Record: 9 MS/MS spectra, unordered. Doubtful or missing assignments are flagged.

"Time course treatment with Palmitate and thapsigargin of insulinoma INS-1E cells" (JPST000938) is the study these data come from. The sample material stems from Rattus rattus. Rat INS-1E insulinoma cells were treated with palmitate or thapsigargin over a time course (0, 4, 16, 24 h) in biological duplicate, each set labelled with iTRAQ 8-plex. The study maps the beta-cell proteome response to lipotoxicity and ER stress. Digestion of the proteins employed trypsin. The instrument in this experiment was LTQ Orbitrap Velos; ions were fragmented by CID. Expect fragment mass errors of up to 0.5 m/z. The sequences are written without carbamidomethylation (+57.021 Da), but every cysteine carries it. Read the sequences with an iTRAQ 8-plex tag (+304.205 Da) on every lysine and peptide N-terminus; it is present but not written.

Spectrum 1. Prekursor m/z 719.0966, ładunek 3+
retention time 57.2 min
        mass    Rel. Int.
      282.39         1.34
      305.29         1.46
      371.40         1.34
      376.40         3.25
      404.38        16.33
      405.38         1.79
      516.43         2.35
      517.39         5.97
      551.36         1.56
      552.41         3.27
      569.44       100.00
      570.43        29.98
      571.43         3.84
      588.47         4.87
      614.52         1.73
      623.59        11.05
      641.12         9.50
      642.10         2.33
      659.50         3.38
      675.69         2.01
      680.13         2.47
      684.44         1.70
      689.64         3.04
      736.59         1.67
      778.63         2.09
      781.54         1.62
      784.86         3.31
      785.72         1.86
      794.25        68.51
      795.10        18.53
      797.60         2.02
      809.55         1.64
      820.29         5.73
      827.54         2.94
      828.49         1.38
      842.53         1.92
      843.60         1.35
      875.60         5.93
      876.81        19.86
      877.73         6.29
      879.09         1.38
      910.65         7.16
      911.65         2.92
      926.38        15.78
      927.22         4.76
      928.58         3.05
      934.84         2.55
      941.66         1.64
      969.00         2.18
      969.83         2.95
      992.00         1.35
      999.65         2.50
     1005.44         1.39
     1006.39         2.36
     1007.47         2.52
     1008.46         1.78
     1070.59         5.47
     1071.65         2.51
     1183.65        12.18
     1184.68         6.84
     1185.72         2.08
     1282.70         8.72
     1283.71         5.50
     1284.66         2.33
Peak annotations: y5 at 569.44; y7 at 797.60; y8 at 910.65; y11²⁺ at 641.12; y15²⁺ at 820.29; y16²⁺ at 876.81; b1 at 404.38; b2 at 517.39; b3 at 588.47; b4 at 659.50; b6 at 875.60; b7²⁺ at 516.43; b9²⁺ at 623.59; b10²⁺ at 680.13; b12²⁺ at 794.25; b15²⁺ at 934.84; y5-NH3 at 552.41; b15-NH3²⁺ at 926.38; a1 at 376.40; b1 M+1 at 405.38; y8 M+1 at 911.65
Likeliest peptide: VIAATN[+0.9840]RVDILDPALLR (almost certain, 98%)
Theoretical neutral mass: 2154.2679 Da; Share of listed intensity explained: 64%; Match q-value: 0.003

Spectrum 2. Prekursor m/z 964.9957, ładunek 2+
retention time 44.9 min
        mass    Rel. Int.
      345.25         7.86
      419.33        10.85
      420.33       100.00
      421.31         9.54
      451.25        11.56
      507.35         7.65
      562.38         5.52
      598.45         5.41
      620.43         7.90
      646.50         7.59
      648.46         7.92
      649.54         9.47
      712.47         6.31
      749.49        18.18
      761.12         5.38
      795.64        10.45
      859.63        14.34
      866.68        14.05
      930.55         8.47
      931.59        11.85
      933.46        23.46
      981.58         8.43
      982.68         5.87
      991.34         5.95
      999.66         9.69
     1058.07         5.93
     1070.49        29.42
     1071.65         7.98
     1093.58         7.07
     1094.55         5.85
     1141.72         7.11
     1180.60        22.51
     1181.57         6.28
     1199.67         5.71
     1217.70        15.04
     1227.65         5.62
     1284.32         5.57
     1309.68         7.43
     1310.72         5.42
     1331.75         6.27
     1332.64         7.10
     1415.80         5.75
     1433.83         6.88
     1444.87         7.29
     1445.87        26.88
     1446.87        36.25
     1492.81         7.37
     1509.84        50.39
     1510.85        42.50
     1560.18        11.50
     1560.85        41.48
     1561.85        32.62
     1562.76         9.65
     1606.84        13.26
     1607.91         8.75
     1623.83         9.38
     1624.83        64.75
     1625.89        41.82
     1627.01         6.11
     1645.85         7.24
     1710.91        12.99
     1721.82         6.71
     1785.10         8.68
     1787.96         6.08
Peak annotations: y1 at 451.25; y2 at 598.45; y3 at 712.47; y4 at 859.63; y5 at 930.55; y6 at 1093.58; y7 at 1180.60; y8 at 1309.68; y10 at 1509.84; b1 at 420.33; b2 at 507.35; b3 at 620.43; b4 at 749.49; b6 at 999.66; b7 at 1070.49; b8 at 1217.70; b9 at 1331.75; y8-H2O²⁺ at 646.50; y10-NH3 at 1492.81; b6-H2O at 981.58; b8-H2O at 1199.67; b1 M+1 at 421.31; b7 M+1 at 1071.65; y6 M+1 at 1094.55; y7 M+1 at 1181.57; y8 M+1 at 1310.72; y10 M+1 at 1510.85
Likeliest peptide: N[+0.9840]SLESYAFNM[+15.9949]K (almost certain, 98%)
Theoretical neutral mass: 1927.9811 Da; Share of listed intensity explained: 46%; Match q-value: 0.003

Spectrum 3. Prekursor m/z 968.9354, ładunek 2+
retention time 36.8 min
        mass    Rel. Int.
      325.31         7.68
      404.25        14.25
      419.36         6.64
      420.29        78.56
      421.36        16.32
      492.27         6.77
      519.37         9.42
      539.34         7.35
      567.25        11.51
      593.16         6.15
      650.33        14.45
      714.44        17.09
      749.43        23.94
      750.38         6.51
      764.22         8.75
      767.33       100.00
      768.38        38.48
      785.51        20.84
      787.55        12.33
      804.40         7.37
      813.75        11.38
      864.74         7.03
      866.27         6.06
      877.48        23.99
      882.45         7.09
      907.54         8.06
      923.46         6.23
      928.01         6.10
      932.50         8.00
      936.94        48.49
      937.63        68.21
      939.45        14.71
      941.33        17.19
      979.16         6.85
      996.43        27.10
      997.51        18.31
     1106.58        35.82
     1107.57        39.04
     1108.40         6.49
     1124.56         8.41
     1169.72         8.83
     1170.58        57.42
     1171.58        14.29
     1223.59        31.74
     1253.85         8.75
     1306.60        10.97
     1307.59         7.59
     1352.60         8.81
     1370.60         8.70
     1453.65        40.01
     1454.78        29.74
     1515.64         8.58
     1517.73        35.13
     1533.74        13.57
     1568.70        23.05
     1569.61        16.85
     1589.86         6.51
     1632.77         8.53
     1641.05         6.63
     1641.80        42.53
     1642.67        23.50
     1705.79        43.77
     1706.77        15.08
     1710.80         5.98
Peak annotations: y4 at 404.25; y7 at 767.33; y8 at 882.45; y9 at 939.45; y10 at 996.43; y11 at 1124.56; y12 at 1223.59; y13 at 1370.60; y14 at 1517.73; b1 at 420.29; b2 at 567.25; b3 at 714.44; b8 at 1170.58; b11 at 1533.74; b13 at 1705.79; y7-H2O at 749.43; y13-H2O at 1352.60; b5-H2O at 923.46; b11-H2O at 1515.64; a2 at 539.34; a4 at 785.51; b1 M+1 at 421.36; y7 M+1 at 768.38; y10 M+1 at 997.51; b8 M+1 at 1171.58; b13 M+1 at 1706.77
Likeliest peptide: DFM[+15.9949]VQGGDFSEGN[+0.9840]GR (almost certain, 98%)
Theoretical neutral mass: 1935.8576 Da; Share of listed intensity explained: 51%; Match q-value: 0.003

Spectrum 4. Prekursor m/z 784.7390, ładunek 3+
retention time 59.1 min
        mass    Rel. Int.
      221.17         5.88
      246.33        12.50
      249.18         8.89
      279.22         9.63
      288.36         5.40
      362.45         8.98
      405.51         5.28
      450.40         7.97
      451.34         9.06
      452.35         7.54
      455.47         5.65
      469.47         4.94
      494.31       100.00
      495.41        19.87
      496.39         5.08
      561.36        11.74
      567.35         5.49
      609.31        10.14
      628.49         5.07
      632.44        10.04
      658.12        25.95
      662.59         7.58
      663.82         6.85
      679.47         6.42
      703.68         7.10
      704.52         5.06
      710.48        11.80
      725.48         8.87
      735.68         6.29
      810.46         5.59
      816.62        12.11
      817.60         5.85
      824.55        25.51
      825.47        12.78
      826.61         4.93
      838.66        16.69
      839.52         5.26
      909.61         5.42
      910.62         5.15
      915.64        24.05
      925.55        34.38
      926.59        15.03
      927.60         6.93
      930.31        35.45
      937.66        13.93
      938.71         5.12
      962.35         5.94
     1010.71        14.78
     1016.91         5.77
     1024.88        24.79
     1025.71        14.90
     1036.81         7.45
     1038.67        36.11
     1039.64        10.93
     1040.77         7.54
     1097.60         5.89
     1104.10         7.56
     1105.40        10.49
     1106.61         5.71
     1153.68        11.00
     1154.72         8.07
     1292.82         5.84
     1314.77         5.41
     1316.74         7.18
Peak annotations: no assignments
Likeliest peptide: unassigned

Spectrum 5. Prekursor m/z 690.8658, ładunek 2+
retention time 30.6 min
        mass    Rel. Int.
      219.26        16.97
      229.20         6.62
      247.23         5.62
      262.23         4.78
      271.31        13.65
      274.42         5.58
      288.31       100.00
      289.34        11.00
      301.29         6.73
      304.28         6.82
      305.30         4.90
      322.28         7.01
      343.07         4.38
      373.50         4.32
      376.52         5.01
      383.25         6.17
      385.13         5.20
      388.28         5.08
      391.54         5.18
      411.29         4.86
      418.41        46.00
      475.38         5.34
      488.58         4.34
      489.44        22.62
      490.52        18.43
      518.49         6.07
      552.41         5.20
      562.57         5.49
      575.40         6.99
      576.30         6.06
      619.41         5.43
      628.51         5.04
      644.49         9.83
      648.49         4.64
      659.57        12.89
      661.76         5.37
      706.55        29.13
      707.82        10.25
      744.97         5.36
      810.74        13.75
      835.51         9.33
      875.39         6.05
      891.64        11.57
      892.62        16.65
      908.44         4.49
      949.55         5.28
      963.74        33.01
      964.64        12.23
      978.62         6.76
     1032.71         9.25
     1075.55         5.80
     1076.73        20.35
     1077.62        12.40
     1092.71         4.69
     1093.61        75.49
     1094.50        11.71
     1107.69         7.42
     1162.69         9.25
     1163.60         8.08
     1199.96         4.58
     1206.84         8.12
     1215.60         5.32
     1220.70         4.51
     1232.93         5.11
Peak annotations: y2 at 288.31; y5 at 619.41; y6 at 706.55; y7 at 835.51; y8 at 892.62; y9 at 963.74; b1 at 418.41; b2 at 489.44; b6 at 891.64; b7 at 978.62; b8 at 1093.61; b9 at 1206.84; y2-NH3 at 271.31; b8-H2O at 1075.55; b8-NH3 at 1076.73; a3 at 518.49; y9 M+1 at 964.64; b8-NH3 M+1 at 1077.62; b8 M+1 at 1094.50
Likeliest peptide: LAGESESN[+0.9840]LR (almost certain, 99%)
Theoretical neutral mass: 1379.7199 Da; Share of listed intensity explained: 59%; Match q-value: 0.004

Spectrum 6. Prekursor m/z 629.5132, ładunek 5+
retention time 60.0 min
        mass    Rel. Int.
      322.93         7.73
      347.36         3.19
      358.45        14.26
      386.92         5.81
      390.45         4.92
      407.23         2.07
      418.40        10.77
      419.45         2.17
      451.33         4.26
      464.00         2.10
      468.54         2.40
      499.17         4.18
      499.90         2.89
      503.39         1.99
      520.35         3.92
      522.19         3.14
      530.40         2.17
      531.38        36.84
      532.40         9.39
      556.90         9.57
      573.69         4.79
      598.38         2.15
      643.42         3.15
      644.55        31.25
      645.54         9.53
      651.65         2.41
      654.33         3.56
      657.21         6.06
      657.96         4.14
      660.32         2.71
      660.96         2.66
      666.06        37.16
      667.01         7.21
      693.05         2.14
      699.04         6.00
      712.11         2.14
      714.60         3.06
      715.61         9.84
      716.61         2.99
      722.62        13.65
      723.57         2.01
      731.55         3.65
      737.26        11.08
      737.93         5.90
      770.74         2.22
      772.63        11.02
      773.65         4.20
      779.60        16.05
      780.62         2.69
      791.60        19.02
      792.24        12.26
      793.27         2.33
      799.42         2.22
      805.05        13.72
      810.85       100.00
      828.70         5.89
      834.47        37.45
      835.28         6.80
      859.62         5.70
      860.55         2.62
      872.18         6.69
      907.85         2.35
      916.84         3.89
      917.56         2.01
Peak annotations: y4 at 779.60; y7²⁺ at 556.90; y8²⁺ at 666.06; y9²⁺ at 722.62; y11²⁺ at 859.62; y15³⁺ at 737.26; y16³⁺ at 791.60; y17³⁺ at 810.85; y18³⁺ at 834.47; b1 at 418.40; b2 at 531.38; b3 at 644.55; b4 at 715.61; b4²⁺ at 358.45; b5 at 772.63; a2 at 503.39; b1 M+1 at 419.45; b2 M+1 at 532.40; b3 M+1 at 645.54; b4 M+1 at 716.61; b5 M+1 at 773.65; y4 M+1 at 780.62
Likeliest peptide: LLLAGYDDFNCNIW[+31.9898]DAM[+15.9949]KGDR (highly likely, 90%)
Theoretical neutral mass: 3142.5313 Da; Share of listed intensity explained: 69%; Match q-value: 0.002

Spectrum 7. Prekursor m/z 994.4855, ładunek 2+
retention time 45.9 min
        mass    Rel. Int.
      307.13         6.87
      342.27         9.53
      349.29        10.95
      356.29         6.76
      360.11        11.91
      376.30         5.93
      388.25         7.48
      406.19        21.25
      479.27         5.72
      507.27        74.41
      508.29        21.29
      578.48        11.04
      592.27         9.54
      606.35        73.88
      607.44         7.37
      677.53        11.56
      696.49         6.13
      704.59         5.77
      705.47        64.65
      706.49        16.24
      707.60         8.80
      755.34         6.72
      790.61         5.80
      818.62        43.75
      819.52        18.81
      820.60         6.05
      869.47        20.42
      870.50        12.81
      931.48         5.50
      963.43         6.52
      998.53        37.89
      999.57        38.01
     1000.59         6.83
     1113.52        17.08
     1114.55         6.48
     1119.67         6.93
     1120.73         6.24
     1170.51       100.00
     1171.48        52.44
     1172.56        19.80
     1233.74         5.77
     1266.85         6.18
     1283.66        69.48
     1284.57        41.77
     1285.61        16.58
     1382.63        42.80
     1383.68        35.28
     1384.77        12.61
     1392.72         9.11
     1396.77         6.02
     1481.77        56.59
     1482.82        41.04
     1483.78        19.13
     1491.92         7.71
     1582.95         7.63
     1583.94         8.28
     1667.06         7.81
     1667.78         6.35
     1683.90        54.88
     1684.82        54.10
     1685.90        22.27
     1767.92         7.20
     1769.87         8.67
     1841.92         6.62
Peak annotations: y3 at 349.29; y4 at 406.19; y6 at 592.27; y7 at 755.34; y8 at 869.47; y9 at 998.53; y10 at 1113.52; y11 at 1170.51; y12 at 1283.66; y13 at 1382.63; y14 at 1481.77; b1 at 507.27; b2 at 606.35; b3 at 705.47; b4 at 818.62; b7 at 1119.67; b8 at 1233.74; b9 at 1396.77; b11 at 1582.95; y4-H2O at 388.25; a1 at 479.27; a2 at 578.48; a3 at 677.53; a4 at 790.61; b1 M+1 at 508.29; b2 M+1 at 607.44; b3 M+1 at 706.49; b4 M+1 at 819.52; y8 M+1 at 870.50; y10 M+1 at 1114.55; b7 M+1 at 1120.73; y11 M+1 at 1171.48; y12 M+1 at 1284.57; y13 M+1 at 1383.68; y14 M+1 at 1482.82; b11 M+1 at 1583.94
Likeliest peptide: W[+15.9949]VVIGDENYGEGSSR (highly likely, 90%)
Theoretical neutral mass: 1986.9590 Da; Share of listed intensity explained: 72%; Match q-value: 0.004

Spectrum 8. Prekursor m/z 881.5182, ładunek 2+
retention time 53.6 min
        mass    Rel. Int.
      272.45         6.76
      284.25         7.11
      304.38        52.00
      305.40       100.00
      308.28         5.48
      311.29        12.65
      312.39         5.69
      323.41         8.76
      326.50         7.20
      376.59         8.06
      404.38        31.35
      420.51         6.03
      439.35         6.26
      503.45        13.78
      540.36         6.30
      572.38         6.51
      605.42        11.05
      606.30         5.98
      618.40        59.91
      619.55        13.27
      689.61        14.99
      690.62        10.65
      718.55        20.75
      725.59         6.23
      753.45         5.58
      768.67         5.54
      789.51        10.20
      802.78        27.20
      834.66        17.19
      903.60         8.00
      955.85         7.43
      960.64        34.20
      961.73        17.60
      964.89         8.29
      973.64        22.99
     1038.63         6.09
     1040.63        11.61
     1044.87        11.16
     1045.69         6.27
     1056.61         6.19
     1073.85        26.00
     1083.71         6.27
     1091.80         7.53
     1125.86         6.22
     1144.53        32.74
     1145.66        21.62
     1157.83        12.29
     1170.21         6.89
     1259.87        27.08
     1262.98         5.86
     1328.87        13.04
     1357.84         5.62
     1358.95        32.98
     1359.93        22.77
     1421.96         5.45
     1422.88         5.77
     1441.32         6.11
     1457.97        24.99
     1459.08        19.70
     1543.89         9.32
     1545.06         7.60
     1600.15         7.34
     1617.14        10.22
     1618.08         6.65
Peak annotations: y3 at 605.42; y4 at 718.55; y5 at 789.51; y6 at 903.60; y7 at 960.64; y8 at 1073.85; y9 at 1144.53; y10 at 1259.87; y11 at 1358.95; b1 at 404.38; b2 at 503.45; b3 at 618.40; b4 at 689.61; b5 at 802.78; b7 at 973.64; b8 at 1044.87; b9 at 1157.83; y8-NH3 at 1056.61; b7-H2O at 955.85; a1 at 376.59; b3 M+1 at 619.55; y7 M+1 at 961.73; b8 M+1 at 1045.69; y9 M+1 at 1145.66; y11 M+1 at 1359.93
Likeliest peptide: VVDALGNAID[-18.0106]GK (highly likely, 90%)
Theoretical neutral mass: 1761.0246 Da; Share of listed intensity explained: 52%; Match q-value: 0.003

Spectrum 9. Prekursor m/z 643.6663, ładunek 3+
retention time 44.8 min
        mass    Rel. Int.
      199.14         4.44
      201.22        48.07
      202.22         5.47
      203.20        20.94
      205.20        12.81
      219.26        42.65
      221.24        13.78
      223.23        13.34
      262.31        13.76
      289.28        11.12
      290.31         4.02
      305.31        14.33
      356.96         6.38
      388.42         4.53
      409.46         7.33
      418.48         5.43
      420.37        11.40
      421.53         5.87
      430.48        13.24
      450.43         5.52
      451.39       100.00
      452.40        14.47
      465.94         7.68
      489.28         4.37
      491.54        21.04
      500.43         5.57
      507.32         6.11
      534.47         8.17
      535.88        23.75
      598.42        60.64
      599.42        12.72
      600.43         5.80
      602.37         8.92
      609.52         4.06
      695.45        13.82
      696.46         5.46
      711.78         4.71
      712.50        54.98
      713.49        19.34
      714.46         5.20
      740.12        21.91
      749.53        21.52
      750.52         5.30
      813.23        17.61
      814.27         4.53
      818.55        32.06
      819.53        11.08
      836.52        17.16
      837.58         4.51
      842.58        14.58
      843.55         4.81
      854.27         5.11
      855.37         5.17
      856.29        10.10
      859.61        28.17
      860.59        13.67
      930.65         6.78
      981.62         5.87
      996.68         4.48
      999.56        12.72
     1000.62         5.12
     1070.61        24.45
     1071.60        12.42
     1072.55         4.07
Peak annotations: y1 at 451.39; y2 at 598.42; y3 at 712.50; y3²⁺ at 356.96; y4 at 859.61; y4²⁺ at 430.48; y5 at 930.65; y5²⁺ at 465.94; b1 at 420.37; b2 at 507.32; b4 at 749.53; b5 at 836.52; b6 at 999.56; b6²⁺ at 500.43; b7 at 1070.61; b7²⁺ at 535.88; b8²⁺ at 609.52; b10²⁺ at 740.12; y3-NH3 at 695.45; y4-NH3 at 842.58; b2-H2O at 489.28; b3-H2O at 602.37; b6-H2O at 981.62; b6-H2O²⁺ at 491.54; y1 M+1 at 452.40; y2 M+1 at 599.42; y3-NH3 M+1 at 696.46; y3 M+1 at 713.49; b4 M+1 at 750.52; b5 M+1 at 837.58; y4-NH3 M+1 at 843.55; y4 M+1 at 860.59; b6 M+1 at 1000.62; b7 M+1 at 1071.60
Likeliest peptide: N[+0.9840]SLESYAFNM[+15.9949]K (almost certain, 98%)
Theoretical neutral mass: 1927.9811 Da; Share of listed intensity explained: 63%; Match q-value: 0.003